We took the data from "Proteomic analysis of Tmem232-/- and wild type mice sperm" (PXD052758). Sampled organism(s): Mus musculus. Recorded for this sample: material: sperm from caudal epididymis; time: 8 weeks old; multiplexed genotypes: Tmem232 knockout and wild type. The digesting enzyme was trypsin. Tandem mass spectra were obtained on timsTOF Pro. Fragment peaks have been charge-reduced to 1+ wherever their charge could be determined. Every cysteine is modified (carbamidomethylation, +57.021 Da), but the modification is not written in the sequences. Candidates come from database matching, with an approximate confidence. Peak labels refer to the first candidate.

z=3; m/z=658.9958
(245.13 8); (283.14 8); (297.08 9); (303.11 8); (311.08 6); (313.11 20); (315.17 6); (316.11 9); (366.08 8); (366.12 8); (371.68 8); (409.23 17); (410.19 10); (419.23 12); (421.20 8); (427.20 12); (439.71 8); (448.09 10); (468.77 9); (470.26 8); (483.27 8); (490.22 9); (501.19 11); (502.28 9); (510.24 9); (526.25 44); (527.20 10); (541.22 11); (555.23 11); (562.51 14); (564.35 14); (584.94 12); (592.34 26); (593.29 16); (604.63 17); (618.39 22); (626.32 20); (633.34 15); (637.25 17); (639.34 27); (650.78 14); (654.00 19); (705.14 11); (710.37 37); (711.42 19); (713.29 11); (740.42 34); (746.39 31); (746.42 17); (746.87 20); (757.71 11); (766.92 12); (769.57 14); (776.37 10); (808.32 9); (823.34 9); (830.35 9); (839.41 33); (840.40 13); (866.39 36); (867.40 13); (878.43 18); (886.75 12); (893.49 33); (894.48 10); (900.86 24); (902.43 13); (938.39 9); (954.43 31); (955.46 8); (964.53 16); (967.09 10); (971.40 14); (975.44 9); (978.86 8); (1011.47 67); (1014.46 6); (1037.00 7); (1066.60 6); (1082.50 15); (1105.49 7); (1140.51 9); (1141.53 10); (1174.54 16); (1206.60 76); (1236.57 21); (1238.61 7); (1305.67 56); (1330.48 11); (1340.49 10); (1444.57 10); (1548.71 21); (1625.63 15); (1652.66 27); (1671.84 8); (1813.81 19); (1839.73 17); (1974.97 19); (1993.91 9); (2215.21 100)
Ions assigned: 526.25 -> y4, 639.34 -> y5 +I, 710.37 -> y6 +A, 839.41 -> y7 +E, 954.43 -> y8 +D, 1011.47 -> y9 +G, 1082.50 -> y10 +A, 1236.57 -> y12 +PG, 592.34 -> b5, 893.49 -> b8 +FPG, 964.53 -> b9 +A, 421.20 -> y3-H2O, 502.28 -> b10-H2O²⁺, 1974.97 -> precursor
Best candidate: LEHVIFPGAGDEAISEYK (prob. 99%)
PTMs: none
Molecular formula: C90H135N21O29
Theoretical neutral mass: 1973.9735 Da
Share of listed intensity explained: 23%
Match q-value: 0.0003
Protein: Dedicator of cytokinesis protein 1 (Dock1, Q8BUR4)
Organism: Mus musculus
Observed mass: 1973.966 Da
Stretches of unproven order: L1-I5, P7-G8, S15-K18